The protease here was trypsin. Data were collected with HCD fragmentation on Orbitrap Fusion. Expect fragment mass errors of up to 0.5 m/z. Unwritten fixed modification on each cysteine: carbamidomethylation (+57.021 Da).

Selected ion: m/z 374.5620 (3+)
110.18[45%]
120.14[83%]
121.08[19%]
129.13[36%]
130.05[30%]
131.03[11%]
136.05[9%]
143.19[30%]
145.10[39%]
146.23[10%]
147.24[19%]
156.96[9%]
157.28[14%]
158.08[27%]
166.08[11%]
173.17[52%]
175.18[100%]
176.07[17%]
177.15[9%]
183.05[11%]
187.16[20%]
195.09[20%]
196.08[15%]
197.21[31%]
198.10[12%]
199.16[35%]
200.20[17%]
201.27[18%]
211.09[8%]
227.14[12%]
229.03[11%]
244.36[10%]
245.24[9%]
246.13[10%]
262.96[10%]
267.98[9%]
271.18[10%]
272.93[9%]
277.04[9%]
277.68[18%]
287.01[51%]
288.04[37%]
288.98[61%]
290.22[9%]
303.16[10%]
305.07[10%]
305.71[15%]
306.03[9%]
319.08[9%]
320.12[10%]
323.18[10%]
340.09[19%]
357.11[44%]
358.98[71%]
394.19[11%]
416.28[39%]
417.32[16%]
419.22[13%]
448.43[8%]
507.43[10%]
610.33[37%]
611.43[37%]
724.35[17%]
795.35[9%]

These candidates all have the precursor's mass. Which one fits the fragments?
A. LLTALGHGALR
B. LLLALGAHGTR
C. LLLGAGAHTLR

Select A (LLTALGHGALR). Count the b and y ions that match: 11 for A, 5 for B and 8 for C.

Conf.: firm, 99%
What each peak is: {"y1": 175.18, "y3": 358.98, "imm. H": 110.18, "y4": 416.28, "y6": 610.33, "a2": 199.16, "y1-17": 158.08, "y6^2": 305.71, "b2": 227.14, "y2-17": 271.18, "y9^2": 448.43}